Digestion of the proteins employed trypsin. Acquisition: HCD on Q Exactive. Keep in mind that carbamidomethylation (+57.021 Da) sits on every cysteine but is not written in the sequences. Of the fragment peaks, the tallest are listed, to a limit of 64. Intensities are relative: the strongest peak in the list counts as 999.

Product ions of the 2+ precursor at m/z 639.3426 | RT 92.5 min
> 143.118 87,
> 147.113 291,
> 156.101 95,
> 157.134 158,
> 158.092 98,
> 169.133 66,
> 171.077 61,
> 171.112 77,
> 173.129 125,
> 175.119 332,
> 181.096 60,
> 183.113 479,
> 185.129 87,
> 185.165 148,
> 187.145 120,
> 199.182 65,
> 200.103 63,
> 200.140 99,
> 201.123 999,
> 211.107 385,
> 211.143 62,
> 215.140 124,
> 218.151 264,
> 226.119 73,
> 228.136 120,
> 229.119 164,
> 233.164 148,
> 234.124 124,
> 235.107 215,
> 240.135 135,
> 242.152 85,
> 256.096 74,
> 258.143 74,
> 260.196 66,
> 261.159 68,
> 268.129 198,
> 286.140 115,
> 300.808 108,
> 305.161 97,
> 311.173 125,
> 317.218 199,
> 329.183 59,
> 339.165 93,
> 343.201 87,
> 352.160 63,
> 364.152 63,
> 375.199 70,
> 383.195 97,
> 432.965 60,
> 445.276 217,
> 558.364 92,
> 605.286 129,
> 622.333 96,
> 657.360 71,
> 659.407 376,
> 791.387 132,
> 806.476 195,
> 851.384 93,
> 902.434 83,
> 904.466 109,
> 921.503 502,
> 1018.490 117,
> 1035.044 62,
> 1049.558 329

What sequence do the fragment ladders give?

The precursor sits at m/z 639.3426 with charge 2+, so the neutral mass is 1276.671 Da.

y ladder as read from the C-terminus, with water plus a proton (19.018) as the base:
y1 147.113: +128.095 = K
y2 218.151: +71.038 = A
y3 317.218: +99.067 = V
y4 445.276: +128.058 = Q
y5 558.364: +113.088 = L/I
y6 659.407: +101.043 = T
y7 806.476: +147.069 = F
y8 921.503: +115.027 = D
y ion 1049.558: +128.055 = perhaps Q, or A + G (order unknown)
Between the last y ion and the whole peptide (MH+): 228.12 = perhaps D + L/I, or E + V (order unknown)

We read the b series from the N-terminus, starting from a proton (1.007):
b2 229.119: +228.112 = perhaps D + L/I, or E + V, or M + P (order unknown)
b3 286.140: +57.021 = G

From b 286.140, y 921.503 and the neutral mass: 71.04 = A

That gives (228.112 Da)GADFTLQVAK; these steps do not settle the rest. Mass does not tell L from I, so L stands for either.

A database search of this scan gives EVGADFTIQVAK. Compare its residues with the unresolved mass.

228.112 = EV (calculated 228.111)
The peptide's calculated mass is 1276.666 Da.

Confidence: 99%
Ions assigned:
201.123  a2
921.503  y8
211.107  b2-H2O
659.407  y6
1049.558  y10
147.113  y1
218.151  y2
445.276  y4
317.218  y3
268.129  b3-H2O
806.476  y7
229.119  b2
215.140  int. TI
228.136  int. QV
187.145  int. TI-CO
286.140  b3
904.466  y8-NH3
200.140  y2-H2O
339.165  b4-H2O
558.364  y5
143.118  int. VA-CO
242.152  int. IQ
171.112  int. VA
258.143  a3
364.152  int. DFT